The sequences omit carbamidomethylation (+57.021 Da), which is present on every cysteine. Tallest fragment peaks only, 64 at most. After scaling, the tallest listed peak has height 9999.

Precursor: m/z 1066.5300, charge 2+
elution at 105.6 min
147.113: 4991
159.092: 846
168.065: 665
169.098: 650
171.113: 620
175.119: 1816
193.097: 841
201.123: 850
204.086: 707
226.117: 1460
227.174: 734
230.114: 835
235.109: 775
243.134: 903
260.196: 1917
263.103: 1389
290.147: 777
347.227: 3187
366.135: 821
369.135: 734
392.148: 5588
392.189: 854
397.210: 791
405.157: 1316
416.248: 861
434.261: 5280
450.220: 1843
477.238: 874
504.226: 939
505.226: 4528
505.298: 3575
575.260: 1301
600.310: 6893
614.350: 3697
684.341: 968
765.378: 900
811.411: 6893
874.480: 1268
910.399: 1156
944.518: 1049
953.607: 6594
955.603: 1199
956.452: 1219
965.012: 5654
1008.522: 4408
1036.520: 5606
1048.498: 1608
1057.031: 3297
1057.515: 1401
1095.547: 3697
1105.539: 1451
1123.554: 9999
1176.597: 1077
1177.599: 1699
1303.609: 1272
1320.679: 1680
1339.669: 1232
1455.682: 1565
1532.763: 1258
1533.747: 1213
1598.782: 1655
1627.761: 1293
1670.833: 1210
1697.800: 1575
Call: SDLQRPNPQSPFCVASSLK picked at isotope +1, probability 90%
Calculated monoisotopic mass: 2130.0528 Da
Bond coverage: 11 of 18
From protein: Mucin-13 (MUC13, Q9H3R2)
Location: 348-366
Organism: Homo sapiens
Observed mass: 2131.045 Da (M+1 peak)
Ions assigned: y1 147.113; y2 260.196; y3 347.227; y4 434.261; y5 505.298; y9 1008.522; y10 1095.547; y12 1320.679; y17^2 965.012; b5 600.310; b7 811.411; b9 1036.520; b10 1123.554; b12^2 684.341; b15 1697.800; y4-H2O 416.248; y15-NH3 1670.833; b10-H2O 1105.539; prec-H2O^2 1057.031; prec-NH3^2 1057.515; internal VA 171.113; internal SL 201.123; internal PQ 226.117; internal PFC 405.157; internal PFCV 504.226; internal PFCV isotope 505.226

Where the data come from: The material is from Homo sapiens. Peptides were generated by digestion with trypsin. The experiment used HCD for fragmentation.